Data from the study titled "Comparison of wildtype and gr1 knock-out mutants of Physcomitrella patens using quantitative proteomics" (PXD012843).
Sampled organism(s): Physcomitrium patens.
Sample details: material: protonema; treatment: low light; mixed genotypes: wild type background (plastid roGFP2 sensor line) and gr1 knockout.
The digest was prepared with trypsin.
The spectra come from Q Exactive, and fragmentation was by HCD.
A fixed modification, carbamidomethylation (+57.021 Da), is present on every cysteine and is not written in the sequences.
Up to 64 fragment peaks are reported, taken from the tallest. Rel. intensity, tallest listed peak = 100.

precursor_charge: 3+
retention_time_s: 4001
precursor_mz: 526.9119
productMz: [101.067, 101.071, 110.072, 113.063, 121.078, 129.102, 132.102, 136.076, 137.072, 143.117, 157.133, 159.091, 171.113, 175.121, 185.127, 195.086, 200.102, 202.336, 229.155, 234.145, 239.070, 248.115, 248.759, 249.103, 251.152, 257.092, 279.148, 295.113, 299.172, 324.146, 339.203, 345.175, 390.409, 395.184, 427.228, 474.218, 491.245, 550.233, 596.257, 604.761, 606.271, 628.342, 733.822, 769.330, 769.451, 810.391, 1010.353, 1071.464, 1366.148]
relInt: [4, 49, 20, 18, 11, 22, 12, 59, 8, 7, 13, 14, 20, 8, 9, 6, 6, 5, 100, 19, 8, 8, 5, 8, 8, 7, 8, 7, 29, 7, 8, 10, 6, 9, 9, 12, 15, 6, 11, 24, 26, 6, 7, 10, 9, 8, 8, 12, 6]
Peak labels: 101.071 (immonium Q), 110.072 (immonium H), 129.102 (y1-H2O), 136.076 (immonium Y), 157.133 (a2), 159.091 (immonium W), 185.127 (b2), 234.145 (y2), 345.175 (y3-H2O), 395.184 (internal AWH), 474.218 (y4-NH3), 491.245 (y4), 596.257 (y11-NH3++), 604.761 (y11++), 606.271 (y5), 769.330 (y6), 810.391 (b8), 1071.464 (y10)
Putative peptide: LAWHGSGTYDQESK (prob. 99%)
PTMs: none | Elemental formula: C69H99N19O24 | Monoisotopic mass: 1577.7110 Da | Intensity explained: 48% | Backbone bonds with an ion: 7 of 13